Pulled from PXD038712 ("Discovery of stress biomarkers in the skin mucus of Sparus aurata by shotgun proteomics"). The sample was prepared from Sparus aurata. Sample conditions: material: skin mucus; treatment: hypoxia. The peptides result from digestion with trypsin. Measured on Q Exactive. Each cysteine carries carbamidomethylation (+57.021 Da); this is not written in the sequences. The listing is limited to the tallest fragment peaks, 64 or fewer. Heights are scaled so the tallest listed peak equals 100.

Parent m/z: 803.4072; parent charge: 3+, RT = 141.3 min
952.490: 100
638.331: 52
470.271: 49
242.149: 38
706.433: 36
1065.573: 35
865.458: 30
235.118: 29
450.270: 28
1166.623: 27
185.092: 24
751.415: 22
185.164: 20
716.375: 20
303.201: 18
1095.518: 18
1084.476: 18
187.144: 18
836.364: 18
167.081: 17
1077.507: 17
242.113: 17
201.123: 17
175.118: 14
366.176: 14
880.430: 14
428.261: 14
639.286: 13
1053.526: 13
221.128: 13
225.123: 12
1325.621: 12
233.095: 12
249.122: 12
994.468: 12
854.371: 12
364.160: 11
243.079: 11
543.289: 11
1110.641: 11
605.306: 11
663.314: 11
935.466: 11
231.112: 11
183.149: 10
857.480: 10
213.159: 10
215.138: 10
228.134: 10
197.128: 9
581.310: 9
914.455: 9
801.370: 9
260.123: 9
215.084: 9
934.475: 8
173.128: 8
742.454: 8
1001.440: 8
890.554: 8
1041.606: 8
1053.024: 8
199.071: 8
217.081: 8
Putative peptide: LQPHEFQGGTFTISNLGMFGVK
Reliability: confident, 99%
Alternative assignments: nothing close
Elemental formula: C110H166N28O31S; Precursor error: +0.1 ppm; Matched intensity: 60%; Backbone bonds with an ion: 14 of 21; Observed mass: 2407.200 Da; Stretches of unproven order: L1-Q2, P3-E5, F6-Q7, G20-K22
Explained peaks:
ion	m/z
int IS-28	173.128
int TI-28	187.144
int TI-18	197.128
int IS	201.123
int TI	215.138
int TF-28	221.128
b2-17	225.123
int NL	228.134
int TF-18	231.112
int PH	235.118
b2	242.149
int TF	249.122
y3	303.201
int PHE	364.160
y4	450.270
y5	581.310
b5	605.306
y6	638.331
int PHEFQ	639.286
b12-18^2	663.314
y7	751.415
y8	865.458
b7	880.430
b17^2	914.455
y9-18	934.475
y9-17	935.466
y9	952.490
b9	994.468
y10	1065.573
b10-18	1077.507
b10	1095.518
y11	1166.623
b12-18	1325.621